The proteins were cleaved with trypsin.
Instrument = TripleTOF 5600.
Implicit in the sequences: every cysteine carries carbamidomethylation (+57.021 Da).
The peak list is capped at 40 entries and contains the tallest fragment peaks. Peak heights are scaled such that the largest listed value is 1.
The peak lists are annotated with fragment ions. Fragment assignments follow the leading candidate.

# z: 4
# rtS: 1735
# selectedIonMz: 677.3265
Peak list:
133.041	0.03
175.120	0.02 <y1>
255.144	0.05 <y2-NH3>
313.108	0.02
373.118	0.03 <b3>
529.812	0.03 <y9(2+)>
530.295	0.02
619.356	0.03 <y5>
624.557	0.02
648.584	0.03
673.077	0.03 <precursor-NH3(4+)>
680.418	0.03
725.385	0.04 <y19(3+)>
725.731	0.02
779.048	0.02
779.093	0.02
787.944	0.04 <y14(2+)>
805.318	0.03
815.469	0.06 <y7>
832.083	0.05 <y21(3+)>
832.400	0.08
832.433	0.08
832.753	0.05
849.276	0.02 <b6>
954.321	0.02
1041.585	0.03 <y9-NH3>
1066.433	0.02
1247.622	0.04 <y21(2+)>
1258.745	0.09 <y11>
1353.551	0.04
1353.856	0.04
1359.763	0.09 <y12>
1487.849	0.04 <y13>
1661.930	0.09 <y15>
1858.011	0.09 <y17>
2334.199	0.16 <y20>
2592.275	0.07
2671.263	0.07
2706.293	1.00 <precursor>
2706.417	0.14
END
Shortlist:
1. DPCCCRPVSSQTTVSRPVTFVPR - confident
Modifications: only the fixed ones | Elemental formula: C112H184N36O36S3 | Theoretical neutral mass: 2705.2836 Da | Mass error: -2.5 ppm | Explained intensity: 71% | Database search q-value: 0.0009 | Precursor neutral mass: 2705.277 Da | Order not fixed by the main ion series: D1-P2, C5-R6, P7-V8, T13-V14, S15-R16, P17-V18, T19-P22